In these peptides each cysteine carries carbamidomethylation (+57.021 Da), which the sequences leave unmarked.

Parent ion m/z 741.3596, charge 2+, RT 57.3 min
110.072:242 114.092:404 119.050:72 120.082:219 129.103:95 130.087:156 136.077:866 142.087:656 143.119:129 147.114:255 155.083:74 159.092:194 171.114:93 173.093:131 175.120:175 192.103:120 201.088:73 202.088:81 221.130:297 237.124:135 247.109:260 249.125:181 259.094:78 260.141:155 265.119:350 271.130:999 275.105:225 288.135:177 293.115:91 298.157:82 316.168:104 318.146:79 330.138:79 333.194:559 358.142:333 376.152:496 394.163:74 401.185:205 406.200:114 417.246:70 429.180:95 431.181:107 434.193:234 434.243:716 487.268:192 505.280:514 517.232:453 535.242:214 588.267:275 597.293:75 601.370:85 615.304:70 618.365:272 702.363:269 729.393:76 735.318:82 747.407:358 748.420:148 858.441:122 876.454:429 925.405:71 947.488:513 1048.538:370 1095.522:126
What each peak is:
147.114 y(1) +K
333.194 y(2) +W
434.243 y(3) +T
505.280 y(4) +A
618.365 y(5) +I
747.407 y(6) +E
876.454 y(7) +E
947.488 y(8) +A
1048.538 y(9) +T
142.087 b(1) +(ac)-V
271.130 b(2) +E
434.193 b(3) +Y
535.242 b(4) +T
735.318 b(6) +AE
129.103 y(1)-H2O
130.087 y(1)-NH3
316.168 y(2)-NH3
487.268 y(4)-H2O
729.393 y(6)-H2O
858.441 y(7)-H2O
597.293 y(10)-H2O++
517.232 b(4)-H2O
588.267 b(5)-H2O
114.092 a(1)
406.200 a(3)
155.083 internal TA-H2O
173.093 internal TA
201.088 internal AE
237.124 internal YT-CO
247.109 internal YT-H2O
259.094 internal EE
260.141 internal TW-CO
265.119 internal YT
275.105 internal EY-H2O
288.135 internal TW
293.115 internal EY
376.152 internal EYT-H2O
394.163 internal EYT
431.181 internal TAEE
136.077 imm(Y)
159.092 imm(W)
Candidate peptides:
- (ac)-VEYTAEEIATWK (0.90)
Modifications: acetylation on the N-terminus | Monoisotopic mass: 1480.7086 Da | From protein: Tyrosine 3-monooxygenase (TH, P07101) | Position in protein: 253-264 | Taxon: Homo sapiens | Observed mass: 1480.705 Da | Order not shown by the fragments: none

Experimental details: Source organism: Homo sapiens. The sample was digested using trypsin. These are HCD spectra.